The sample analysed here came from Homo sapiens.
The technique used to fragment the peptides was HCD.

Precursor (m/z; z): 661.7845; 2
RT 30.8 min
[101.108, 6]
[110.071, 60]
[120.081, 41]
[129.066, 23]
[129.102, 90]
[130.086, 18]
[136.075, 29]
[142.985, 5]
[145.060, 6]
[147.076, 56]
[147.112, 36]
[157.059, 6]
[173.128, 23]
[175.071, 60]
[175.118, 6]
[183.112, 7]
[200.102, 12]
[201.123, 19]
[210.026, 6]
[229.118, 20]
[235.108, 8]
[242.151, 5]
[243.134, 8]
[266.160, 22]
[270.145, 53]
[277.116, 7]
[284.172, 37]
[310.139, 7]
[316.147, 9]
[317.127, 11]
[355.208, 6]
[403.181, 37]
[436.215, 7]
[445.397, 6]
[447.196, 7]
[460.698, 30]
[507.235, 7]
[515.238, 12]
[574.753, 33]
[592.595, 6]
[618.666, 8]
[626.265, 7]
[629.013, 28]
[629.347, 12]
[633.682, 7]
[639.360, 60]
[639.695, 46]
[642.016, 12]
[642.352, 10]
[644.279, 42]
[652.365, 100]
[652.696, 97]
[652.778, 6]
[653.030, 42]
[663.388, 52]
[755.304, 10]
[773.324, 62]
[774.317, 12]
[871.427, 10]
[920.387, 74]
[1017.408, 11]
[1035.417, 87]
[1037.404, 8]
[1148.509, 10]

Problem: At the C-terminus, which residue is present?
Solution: Lysine, i.e. K.

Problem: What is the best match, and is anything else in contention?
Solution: SSLDFEEC(+57.02)AHK
Posterior probability: 0.99

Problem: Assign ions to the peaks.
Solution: y1 (147.112); y2 (284.172); y3 (355.208); y4 (515.238); y5 (644.279); y6 (773.324); y7 (920.387); y7(2+) (460.698); y8 (1035.417); y9 (1148.509); y9(2+) (574.753); b2 (175.071); b4 (403.181); y1-H2O (129.102); y1-NH3 (130.086); y2-H2O (266.160); y5-H2O (626.265); y6-H2O (755.304); y8-H2O (1017.408); b2-H2O (157.059); b3-H2O (270.145); a2 (147.076); prec-H2O(2+) (652.778); SL-CO internal (173.128); SL-H2O internal (183.112); SL internal (201.123); LD internal (229.118); FE internal (277.116); SLD internal (316.147); immonium K (101.108); immonium H (110.071); immonium F (120.081)

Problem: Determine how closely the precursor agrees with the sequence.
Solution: The error is -4.8 ppm, given a calculated m/z of 661.7877.

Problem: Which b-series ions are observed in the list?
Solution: b2 and b4.

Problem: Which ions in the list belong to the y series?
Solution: y1, y2, y3, y4, y5, y6, y7, y8 and y9.